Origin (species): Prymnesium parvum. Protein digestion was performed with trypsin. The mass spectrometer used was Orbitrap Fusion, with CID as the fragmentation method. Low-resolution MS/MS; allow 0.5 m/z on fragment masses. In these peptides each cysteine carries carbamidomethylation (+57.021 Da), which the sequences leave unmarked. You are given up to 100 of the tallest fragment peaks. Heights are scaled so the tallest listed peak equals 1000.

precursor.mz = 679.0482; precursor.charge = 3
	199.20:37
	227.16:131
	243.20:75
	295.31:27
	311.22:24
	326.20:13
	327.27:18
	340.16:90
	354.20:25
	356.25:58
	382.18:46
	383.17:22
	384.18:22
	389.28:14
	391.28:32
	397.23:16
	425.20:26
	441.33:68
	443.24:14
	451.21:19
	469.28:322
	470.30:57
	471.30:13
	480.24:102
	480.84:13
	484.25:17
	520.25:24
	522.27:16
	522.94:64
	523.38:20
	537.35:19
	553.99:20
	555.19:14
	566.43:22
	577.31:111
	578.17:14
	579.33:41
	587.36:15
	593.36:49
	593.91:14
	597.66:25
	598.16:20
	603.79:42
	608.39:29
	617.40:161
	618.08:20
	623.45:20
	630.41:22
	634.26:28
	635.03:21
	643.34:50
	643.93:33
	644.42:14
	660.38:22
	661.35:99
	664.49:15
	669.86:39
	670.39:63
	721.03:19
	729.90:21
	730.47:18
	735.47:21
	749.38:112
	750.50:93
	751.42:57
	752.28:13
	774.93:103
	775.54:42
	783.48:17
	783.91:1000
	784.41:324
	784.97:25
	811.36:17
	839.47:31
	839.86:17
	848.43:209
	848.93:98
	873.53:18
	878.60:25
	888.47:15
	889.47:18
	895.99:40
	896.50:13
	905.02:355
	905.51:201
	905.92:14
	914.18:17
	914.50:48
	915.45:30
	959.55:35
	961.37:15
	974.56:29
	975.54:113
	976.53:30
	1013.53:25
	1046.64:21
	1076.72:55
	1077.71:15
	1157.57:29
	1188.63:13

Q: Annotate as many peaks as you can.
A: 391.28 -> y3 | 520.25 -> y4 | 577.31 -> y5 | 749.38 -> y7 | 959.55 -> y9 | 480.24 -> y9 2+ | 1157.57 -> y11 | 579.33 -> y11 2+ | 643.34 -> y12 2+ | 735.47 -> y14 2+ | 783.91 -> y15 2+ | 848.43 -> y16 2+ | 905.02 -> y17 2+ | 227.16 -> b2 | 469.28 -> b4 | 566.43 -> b5 | 878.60 -> b8 | 975.54 -> b9 | 1076.72 -> b10 | 660.38 -> y6-H2O | 774.93 -> y15-H2O 2+ | 199.20 -> a2 | 441.33 -> a4 | 661.35 -> b6-H2O or y6-NH3 | 470.30 -> b4 M+1 | 578.17 -> y5 M+1 | 976.53 -> b9 M+1 | 1077.71 -> b10 M+1

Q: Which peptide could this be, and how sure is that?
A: LLLEPIAKPTPIATGESER 0.99

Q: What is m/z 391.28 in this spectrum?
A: The peak at m/z 391.28 is assigned to y3, which represents the last 3 residues (SER), charge 1+.